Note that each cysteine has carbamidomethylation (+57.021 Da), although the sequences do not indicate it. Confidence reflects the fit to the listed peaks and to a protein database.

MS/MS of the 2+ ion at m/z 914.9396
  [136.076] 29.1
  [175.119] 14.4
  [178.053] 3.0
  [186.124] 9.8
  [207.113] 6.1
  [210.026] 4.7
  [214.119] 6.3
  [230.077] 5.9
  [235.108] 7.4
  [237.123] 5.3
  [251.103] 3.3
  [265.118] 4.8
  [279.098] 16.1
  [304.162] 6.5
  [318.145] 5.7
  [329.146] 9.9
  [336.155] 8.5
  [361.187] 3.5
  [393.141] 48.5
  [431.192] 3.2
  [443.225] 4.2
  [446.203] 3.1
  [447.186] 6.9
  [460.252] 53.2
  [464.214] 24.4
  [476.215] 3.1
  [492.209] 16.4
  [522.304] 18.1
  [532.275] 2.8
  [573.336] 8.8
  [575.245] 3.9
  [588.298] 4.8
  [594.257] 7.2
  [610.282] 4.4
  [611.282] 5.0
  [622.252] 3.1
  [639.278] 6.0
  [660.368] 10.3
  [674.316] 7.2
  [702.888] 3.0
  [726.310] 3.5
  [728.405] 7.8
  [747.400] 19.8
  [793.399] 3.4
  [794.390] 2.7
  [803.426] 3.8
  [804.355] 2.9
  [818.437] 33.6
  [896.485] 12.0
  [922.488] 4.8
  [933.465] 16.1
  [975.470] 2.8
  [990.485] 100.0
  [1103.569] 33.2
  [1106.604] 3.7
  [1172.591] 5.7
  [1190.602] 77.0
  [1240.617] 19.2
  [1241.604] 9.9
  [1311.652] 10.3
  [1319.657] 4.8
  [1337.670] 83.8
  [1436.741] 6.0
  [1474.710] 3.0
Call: YDNVFSLGDASSLPTSR 99%
Mods: none
Molecular formula: C79H121N21O29
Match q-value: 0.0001
Protein: Slr0876 protein (slr0876, P73556)
Taxon: Synechocystis sp.
Precursor neutral mass: 1827.865 Da
Order taken from the database: Y1-D2, P14-S16
Fragment ions: 136.076 imm(Y); 175.119 y1; 186.124 NV-CO internal; 207.113 FS-CO internal; 214.119 NV internal; 230.077 DN internal; 235.108 FS internal; 251.103 a2; 279.098 b2; 329.146 DNV internal; 361.187 NVF internal; 393.141 b3; 443.225 y4-NH3; 460.252 y4; 464.214 a4; 476.215 DNVF internal; 492.209 b4; 573.336 y5; 611.282 a5; 622.252 b5-NH3; 639.278 b5; 660.368 y6; 726.310 b6; 747.400 y7; 818.437 y8; 933.465 y9; 990.485 y10; 1103.569 y11; 1172.591 y12-H2O; 1190.602 y12; 1319.657 y13-H2O; 1337.670 y13; 1436.741 y14

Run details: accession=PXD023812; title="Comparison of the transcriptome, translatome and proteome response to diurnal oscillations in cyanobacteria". The sample was prepared from Synechocystis sp. PCC 6803 substr. GT-I. The sample: strain: PCC 6803 substrain GT-I; material: cells; medium: BG-11; setting: turbidostat photobioreactor, artificial day-night light regime, 7% CO2. Proteolysis was carried out with trypsin. Measured on Q Exactive HF (HCD).